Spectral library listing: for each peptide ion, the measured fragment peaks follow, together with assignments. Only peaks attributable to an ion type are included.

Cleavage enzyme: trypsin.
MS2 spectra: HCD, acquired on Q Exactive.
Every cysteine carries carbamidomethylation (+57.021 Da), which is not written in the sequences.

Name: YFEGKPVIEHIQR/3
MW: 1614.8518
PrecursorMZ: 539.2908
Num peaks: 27
120.081 51 immonium F
136.076 100 immonium Y
159.076 12 int(EG-CO)
169.133 8 int(PV-CO)
175.119 13 y1
186.124 23 int(GK)
187.071 12 int(EG)
197.128 7 int(PV)
249.122 6 int(FE-CO)
277.118 6 int(FE)
277.163 7 y4++
283.144 78 a2
303.177 7 y2
311.139 17 b2
334.138 4 int(FEG)
416.261 12 y3
484.936 6 y12+++
496.287 36 y8++
553.320 19 y4
588.847 13 y10++
644.361 15 y11-H2O++
653.367 23 y11++
682.365 19 y5
726.901 15 y12++
795.443 16 y6
894.515 4 y7
991.566 53 y8
ID confidence: 0.99